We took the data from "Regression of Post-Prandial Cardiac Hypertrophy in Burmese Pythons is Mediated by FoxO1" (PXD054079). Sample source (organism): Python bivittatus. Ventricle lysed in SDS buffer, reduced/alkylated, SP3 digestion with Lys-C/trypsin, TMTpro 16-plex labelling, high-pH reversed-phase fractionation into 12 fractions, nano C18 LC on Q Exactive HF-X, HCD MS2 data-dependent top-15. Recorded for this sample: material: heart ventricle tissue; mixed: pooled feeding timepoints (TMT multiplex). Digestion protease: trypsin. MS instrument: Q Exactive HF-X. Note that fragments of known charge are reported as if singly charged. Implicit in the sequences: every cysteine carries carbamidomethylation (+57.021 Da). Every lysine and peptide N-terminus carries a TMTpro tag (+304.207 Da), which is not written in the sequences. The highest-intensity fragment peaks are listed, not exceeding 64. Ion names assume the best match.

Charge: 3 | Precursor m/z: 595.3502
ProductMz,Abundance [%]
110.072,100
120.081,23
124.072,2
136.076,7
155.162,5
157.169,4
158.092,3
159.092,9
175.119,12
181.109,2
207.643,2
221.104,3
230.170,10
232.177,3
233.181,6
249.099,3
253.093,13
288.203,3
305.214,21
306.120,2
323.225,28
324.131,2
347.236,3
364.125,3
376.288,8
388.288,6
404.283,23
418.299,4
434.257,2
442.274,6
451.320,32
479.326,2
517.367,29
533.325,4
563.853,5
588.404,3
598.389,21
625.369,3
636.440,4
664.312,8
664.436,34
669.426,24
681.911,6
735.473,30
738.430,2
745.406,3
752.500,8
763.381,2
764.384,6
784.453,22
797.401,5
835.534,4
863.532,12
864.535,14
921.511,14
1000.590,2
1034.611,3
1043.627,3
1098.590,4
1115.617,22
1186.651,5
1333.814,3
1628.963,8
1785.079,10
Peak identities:
imm H 110.072
b(3) 664.436
y(1) 451.320
b(4) 735.473
b(2) 517.367
y(3) 669.426
imm F 120.081
b(1) 404.283
y(4) 784.453
b(7) 1115.617
y(2) 598.389
intact tag 305.214
y(5) 921.511
int HD 253.093
b(5) 863.532
a(1) 376.288
b(8) 1186.651
b(7)-NH3 1098.590
a(5) 835.534
a(3) 636.440
int HDA 324.131
b(6) 1000.590
Best candidate: VLFAQHDAFK
Match confidence: almost certain, 99%
Other possibilities: none
Matched intensity: 67%; Bonds covered: 9 of 9; Protein: Electron transfer flavoprotein subunit alpha (ETFA, A0A9F3QTM5); Residues the ladder does not order: none